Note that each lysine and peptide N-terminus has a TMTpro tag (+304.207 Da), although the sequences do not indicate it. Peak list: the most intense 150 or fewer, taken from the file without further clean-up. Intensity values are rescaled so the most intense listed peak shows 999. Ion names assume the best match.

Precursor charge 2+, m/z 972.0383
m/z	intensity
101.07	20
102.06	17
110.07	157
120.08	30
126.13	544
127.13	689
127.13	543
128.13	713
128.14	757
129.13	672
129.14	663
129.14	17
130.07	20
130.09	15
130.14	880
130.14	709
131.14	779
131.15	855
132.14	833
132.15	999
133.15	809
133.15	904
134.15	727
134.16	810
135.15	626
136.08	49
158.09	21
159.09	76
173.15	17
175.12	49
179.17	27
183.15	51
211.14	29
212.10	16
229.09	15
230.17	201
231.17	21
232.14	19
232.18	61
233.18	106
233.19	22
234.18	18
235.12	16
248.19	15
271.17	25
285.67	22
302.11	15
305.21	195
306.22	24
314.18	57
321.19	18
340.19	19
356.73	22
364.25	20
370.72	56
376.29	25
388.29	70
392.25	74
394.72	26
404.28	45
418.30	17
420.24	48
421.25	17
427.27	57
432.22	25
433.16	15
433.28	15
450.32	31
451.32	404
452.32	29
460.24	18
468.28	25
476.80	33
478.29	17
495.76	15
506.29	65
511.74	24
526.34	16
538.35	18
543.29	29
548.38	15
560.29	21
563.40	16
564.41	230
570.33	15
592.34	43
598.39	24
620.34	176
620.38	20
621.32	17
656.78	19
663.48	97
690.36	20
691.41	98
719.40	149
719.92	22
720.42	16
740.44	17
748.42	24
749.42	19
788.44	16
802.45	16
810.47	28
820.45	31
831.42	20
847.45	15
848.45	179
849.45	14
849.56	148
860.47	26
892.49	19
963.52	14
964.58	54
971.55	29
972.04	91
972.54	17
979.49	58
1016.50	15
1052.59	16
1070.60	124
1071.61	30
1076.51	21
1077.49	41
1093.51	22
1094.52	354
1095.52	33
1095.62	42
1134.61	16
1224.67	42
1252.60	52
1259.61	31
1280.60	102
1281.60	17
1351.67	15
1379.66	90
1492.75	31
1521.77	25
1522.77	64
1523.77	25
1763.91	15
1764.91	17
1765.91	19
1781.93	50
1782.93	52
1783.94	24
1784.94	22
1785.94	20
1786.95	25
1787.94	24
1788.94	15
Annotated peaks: reporter = 132.15 | reporter = 133.15 | reporter = 130.14 | reporter = 131.15 | reporter = 132.14 | reporter = 134.16 | reporter = 133.15 | reporter = 131.14 | reporter = 128.14 | reporter = 134.15 | reporter = 128.13 | reporter = 130.14 | reporter = 127.13 | reporter = 129.13 | reporter = 129.14 | reporter = 135.15 | reporter = 126.13 | reporter = 127.13 | y1 = 451.32 | b7 = 1094.52 | y2 = 564.41 | whole tag = 305.21 | b5 = 848.45 | b3 = 620.34 | b4 = 719.40 | y4 = 849.56 | b8 = 1280.60 | a4 = 691.41 | y3 = 663.48 | prec(2+) = 972.04 | b9 = 1379.66 | imm. W = 159.09 | b1 = 392.25 | b2 = 506.29 | b6 = 979.49 | y5 = 964.58 | a8 = 1252.60 | a3 = 592.34 | y7 = 1224.67 | y6 = 1095.62 | b7-NH3 = 1077.49 | b7 M+1 = 1095.52 | b10 = 1492.75 | a5 = 820.45 | y1 M+1 = 452.32 | whole tag M+1 = 306.22 | b7-H2O = 1076.51 | a1 = 364.25 | b5-NH3 = 831.42 | reporter = 129.14 | imm. E = 102.06 | prec(2+) M+1 = 972.54 | a2 = 478.29 | b8 M+1 = 1281.60 | internal-MDW = 433.16 | a9 = 1351.67 | internal-NN = 229.09 | internal-DW = 302.11 | b5 M+1 = 849.45 | prec-NH3(2+) = 963.52
Proposed peptide: SNNVEMDWVLK (prob. 99%)
Elemental formula: C74[13C]14H141N17[15N]4O25S
Monoisotopic mass: 1942.0479 Da
Bond coverage: 10 of 10
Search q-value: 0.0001
Measured neutral mass: 1942.062 Da
Order not shown by the fragments: none

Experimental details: Sample: Mus musculus. Sample details: run type: fraction series; material: liver; fraction: 48. Digestion was done with trypsin. Precursors were fragmented using HCD; instrument: Orbitrap Exploris 480.